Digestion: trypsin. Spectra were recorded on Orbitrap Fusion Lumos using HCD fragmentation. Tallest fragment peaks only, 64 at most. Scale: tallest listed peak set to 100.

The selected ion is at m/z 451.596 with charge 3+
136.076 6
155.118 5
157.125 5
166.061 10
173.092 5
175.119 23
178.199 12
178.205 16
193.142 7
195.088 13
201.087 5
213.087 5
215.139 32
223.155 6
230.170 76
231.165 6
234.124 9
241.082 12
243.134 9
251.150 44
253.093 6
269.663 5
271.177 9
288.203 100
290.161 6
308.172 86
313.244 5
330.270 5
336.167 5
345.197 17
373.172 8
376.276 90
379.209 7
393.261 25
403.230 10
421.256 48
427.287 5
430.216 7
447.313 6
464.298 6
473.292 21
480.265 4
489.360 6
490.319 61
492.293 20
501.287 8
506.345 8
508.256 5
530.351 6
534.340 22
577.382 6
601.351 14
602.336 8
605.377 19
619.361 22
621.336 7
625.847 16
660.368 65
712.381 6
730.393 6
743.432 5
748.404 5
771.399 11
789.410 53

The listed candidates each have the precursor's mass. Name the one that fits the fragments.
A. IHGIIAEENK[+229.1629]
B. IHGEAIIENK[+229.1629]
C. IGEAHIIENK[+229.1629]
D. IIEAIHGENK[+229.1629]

A, sequence IHGIIAEENK[+229.1629]. Matched ions (b and y): 9 for A, 7 for B, 5 for C and 3 for D.

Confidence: near certain
Matched peaks: 376.28 is y1, 490.32 is y2, 619.36 is y3, 748.40 is y4, 251.15 is b2, 308.17 is b3, 421.26 is b4, 534.34 is b5, 605.38 is b6, 473.29 is y2-NH3, 601.35 is y3-H2O, 602.34 is y3-NH3, 730.39 is y4-H2O, 290.16 is b3-H2O, 223.16 is a2, 393.26 is a4, 506.35 is a5, 577.38 is a6, 230.17 is cleaved tag